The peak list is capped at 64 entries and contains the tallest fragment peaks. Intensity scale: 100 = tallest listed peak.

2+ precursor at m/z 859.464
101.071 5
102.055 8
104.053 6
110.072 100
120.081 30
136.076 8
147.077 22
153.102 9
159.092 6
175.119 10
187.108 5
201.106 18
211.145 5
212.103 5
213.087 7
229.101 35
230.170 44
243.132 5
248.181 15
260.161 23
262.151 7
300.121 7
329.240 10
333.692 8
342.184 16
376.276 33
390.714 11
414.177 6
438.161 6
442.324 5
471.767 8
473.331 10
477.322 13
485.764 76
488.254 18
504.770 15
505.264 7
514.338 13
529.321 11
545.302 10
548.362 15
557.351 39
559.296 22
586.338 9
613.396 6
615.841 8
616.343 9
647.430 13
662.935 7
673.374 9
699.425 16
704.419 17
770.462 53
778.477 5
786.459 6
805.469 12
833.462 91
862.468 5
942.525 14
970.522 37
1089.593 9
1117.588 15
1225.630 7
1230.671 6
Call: [TMT6plex]-VLDFEHFLPMLQ (very strong, 99%)
Mods: a TMT 6/10/11-plex tag on the N-terminus
Elemental formula: C79[13C]4H125N16[15N]O20S
Calculated monoisotopic mass: 1716.9112 Da
Share of listed intensity explained: 65%
Cleavages seen: 10 of 11
Protein: Myosin light polypeptide 6 (MYL6, P60660)
Organism: Homo sapiens
Neutral mass: 1716.913 Da
Cleavage: one end was not made by the enzyme
Order not shown by the fragments: P9-M10
Assignments:
- 101.071: immonium Q
- 102.055: immonium E
- 104.053: immonium M
- 110.072: immonium H
- 120.081: immonium F
- 147.077: y1
- 201.106: PM-CO internal
- 211.145: LP internal
- 229.101: PM internal
- 230.170: tag ion
- 243.132: y2-NH3
- 260.161: y2
- 329.240: b1
- 342.184: LPM internal
- 414.177: FEH internal
- 442.324: b2
- 485.764: b6(2+)
- 488.254: y4
- 557.351: b3
- 559.296: b7(2+)
- 615.841: b8(2+)
- 616.343: b8(2+) M+1
- 704.419: b4
- 805.469: a5
- 833.462: b5
- 942.525: a6
- 970.522: b6
- 1089.593: a7
- 1117.588: b7
- 1230.671: b8

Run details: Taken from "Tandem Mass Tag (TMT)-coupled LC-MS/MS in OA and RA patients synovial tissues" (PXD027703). organism=Homo sapiens. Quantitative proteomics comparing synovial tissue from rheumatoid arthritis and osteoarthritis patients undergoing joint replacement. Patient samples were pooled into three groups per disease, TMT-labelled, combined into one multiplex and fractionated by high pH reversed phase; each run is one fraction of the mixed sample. Recorded for this sample: run type: fraction series; material: synovial tissue; mixed groups: rheumatoid arthritis pools and osteoarthritis pools; extract: high pH reversed-phase peptide fraction. The protease used was trypsin. These are HCD spectra acquired on Q Exactive.